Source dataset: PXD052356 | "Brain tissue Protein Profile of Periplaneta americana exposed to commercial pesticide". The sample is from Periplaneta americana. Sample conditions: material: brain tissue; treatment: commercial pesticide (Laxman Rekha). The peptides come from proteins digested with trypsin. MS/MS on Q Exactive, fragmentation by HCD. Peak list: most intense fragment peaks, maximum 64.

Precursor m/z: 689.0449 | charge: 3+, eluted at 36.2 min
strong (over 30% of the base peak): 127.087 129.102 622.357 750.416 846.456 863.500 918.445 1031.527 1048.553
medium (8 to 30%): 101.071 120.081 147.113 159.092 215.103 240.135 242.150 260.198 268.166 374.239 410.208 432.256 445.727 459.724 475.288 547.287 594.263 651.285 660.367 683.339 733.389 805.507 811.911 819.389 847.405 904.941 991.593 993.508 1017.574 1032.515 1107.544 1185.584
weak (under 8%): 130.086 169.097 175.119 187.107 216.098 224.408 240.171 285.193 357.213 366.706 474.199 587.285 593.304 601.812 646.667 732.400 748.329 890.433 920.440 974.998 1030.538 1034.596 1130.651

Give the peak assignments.
101.071 -> imm(Q); 120.081 -> imm(F); 129.102 -> y1-H2O; 130.086 -> y1-NH3; 147.113 -> y1; 187.107 -> a2; 215.103 -> b2; 216.098 -> int. TN; 242.150 -> int. LQ; 260.198 -> y2; 268.166 -> int. PVA; 285.193 -> int. IK[Carbamyl]; 357.213 -> y3-NH3; 366.706 -> y6-H2O++; 374.239 -> y3; 432.256 -> y7++; 459.724 -> b10++; 475.288 -> y4; 593.304 -> b12-NH3++; 594.263 -> b6; 601.812 -> b12++; 622.357 -> y5; 651.285 -> b7; 732.400 -> y6-H2O; 733.389 -> y6-NH3; 748.329 -> b8; 750.416 -> y6; 846.456 -> b16++; 847.405 -> b9; 863.500 -> y7; 918.445 -> b10; 1017.574 -> y8-NH3; 1031.527 -> b11; 1034.596 -> y8; 1130.651 -> y9-NH3

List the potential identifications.
VDQGGHGPVAIK[Carbamyl]LQFTNLK (90%)

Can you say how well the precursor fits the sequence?
By calculation the m/z is 689.0445, which means an error of +0.6 ppm.